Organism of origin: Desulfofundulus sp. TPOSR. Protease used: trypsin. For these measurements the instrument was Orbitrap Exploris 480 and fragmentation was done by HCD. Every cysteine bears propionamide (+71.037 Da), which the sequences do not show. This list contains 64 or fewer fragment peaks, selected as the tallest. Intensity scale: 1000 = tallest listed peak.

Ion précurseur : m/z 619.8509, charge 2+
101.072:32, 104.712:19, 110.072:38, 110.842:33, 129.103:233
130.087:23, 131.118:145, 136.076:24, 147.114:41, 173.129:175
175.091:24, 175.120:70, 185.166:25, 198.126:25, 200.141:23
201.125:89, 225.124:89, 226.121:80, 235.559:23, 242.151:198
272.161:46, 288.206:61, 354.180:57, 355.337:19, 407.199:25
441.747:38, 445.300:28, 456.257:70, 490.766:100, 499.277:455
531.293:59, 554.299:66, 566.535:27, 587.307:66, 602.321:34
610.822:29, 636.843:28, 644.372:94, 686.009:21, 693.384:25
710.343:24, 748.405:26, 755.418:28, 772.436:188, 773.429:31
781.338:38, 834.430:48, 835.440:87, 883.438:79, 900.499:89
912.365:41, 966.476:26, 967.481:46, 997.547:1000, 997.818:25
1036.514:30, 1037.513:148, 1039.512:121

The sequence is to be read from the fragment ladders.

With a charge of 2+, the precursor at m/z 619.8509 amounts to 1237.687 Da as a neutral molecule.

y series, reading in from the C-terminus, initial value water plus a proton (19.018):
y1 175.120: +156.102 = R
y2 288.206: +113.086 = L/I
y4 531.293: +243.087 = a mass that would fit D + Q, or E + N, or G + W
y5 644.372: +113.079 = L/I
y6 772.436: +128.064 = Q
y7 900.499: +128.063 = Q
y8 997.547: +97.048 = P
From the final y ion to the full peptide (MH+): 241.15 = a mass that would fit L/I + Q

Partial sequence: <gap 241.15>PQQL<gap 243.087>LR. I and L are not distinguished.

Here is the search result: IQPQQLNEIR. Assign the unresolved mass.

- IQ: calculated 241.143, observed 241.15
- NE: calculated 243.086, observed 243.087
Calculated mass 1237.678 Da; observed 1237.687 Da.

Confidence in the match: 0.99
Matched peaks: {"997.547": "y8+", "499.277": "y8++", "242.151": "b2+", "772.436": "y6+", "490.766": "y8-NH3++", "644.372": "y5+", "900.499": "y7+", "225.124": "b2-NH3+", "226.121": "internal-QP", "175.120": "y1+", "554.299": "y9-H2O++", "288.206": "y2+", "531.293": "y4+", "354.180": "internal-QPQ", "441.747": "y7-H2O++", "101.072": "Imm-Q", "755.418": "y6-NH3+", "198.126": "internal-QP-CO"}